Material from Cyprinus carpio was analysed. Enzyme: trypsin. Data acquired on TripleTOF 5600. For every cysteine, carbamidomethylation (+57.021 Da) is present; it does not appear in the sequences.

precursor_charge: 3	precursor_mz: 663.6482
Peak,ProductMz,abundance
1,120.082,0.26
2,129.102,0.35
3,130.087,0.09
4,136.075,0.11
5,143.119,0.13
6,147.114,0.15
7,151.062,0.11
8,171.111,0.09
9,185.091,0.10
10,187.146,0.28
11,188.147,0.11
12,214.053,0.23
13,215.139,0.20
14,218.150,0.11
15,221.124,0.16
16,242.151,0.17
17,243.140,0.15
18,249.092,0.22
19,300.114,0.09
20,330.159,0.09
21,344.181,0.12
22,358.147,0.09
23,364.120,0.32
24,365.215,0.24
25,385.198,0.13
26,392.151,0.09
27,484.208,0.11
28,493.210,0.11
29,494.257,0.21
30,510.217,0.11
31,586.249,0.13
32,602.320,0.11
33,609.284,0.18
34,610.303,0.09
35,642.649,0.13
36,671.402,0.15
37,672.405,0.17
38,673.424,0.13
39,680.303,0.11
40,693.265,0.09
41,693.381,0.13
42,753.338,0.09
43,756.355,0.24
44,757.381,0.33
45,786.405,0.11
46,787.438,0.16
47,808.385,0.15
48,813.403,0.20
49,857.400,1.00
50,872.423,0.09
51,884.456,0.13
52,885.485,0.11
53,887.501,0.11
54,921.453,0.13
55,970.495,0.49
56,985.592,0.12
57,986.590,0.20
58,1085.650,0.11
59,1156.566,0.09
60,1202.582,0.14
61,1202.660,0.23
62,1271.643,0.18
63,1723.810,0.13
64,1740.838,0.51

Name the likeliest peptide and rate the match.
{"TM(+15.99)DLNQDGKITFDEFAK": "near certain, 99%"}

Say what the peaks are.
- 147.11: y1
- 218.15: y2
- 365.22: y3
- 494.26: y4
- 609.28: y5
- 756.36: y6
- 857.40: y7
- 970.50: y8
- 813.40: y14++
- 1740.84: y15
- 249.09: b2
- 364.12: b3
- 510.22: b9++
- 129.10: y1-H2O
- 130.09: y1-NH3
- 1723.81: y15-NH3
- 185.09: b2-CH4SO
- 120.08: imm(F)

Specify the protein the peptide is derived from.
Lymphocyte cytosolic protein 1 (L-plastin) (A0A8C1MGU1), residues 61 to 77; it is shared, with other genes numbering 20.

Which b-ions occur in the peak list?
b2, b3 and b9.

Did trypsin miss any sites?
1 in total, after K9.